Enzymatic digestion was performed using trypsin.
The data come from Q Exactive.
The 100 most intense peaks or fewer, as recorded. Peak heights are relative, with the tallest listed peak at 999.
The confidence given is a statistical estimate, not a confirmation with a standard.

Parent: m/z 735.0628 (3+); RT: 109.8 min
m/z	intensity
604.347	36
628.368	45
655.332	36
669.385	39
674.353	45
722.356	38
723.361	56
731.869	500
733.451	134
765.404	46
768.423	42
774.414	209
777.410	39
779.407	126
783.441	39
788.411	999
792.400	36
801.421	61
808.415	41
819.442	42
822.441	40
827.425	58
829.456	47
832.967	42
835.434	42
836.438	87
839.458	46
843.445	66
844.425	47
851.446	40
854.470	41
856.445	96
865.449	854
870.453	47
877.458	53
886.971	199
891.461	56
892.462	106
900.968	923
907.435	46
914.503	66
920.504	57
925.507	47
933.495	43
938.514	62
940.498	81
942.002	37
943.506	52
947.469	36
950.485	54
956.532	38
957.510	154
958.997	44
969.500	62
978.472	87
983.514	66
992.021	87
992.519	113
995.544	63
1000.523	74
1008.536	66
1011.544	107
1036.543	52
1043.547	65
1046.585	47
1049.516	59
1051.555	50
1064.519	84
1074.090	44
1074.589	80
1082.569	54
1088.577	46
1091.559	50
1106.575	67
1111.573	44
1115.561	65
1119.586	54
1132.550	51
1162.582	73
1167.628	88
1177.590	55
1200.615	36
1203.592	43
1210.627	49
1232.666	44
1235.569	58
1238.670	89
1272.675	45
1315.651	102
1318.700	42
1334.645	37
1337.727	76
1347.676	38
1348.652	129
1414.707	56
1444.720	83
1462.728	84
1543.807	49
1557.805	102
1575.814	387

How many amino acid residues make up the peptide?
It contains 23 residues.

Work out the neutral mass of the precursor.
Mass (neutral) 2202.167 Da, computed as (m/z − 1.00728) × 3.

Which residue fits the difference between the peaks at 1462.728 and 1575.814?
The match is leucine or isoleucine (L/I): gap 113.086, residue mass 113.084.

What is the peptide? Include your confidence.
KVADALANAAGHLDDLPGALSAL 99%

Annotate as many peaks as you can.
  628.368 y7
  669.385 b7
  674.353 b14++
  723.361 b15-NH3++
  731.869 b15++
  779.407 b16-H2O++
  783.441 b8
  788.411 b16++
  851.446 y18-NH3++
  854.470 b9
  856.445 b18-H2O++
  865.449 b18++
  886.971 y19-NH3++
  892.462 b19-NH3++
  900.968 b19++
  925.507 b10
  957.510 b20++
  992.021 b21-H2O++
  992.519 b21-H2O++ 13C
  1036.543 b22++
  1119.586 b12
  1232.666 b13
  1444.720 b15-H2O
  1462.728 b15
  1557.805 b16-H2O
  1575.814 b16

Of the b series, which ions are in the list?
b7, b8, b9, b10, b12, b13, b14, b15, b16, b18, b19, b20 and b22.

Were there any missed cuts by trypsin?
1 left uncut: after K1.

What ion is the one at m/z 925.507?
m/z 925.507 represents b10, namely the first 10 residues (KVADALANAA), charge 1+.

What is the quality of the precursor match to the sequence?
Referenced to the computed m/z of 735.0621, the error is +1.0 ppm.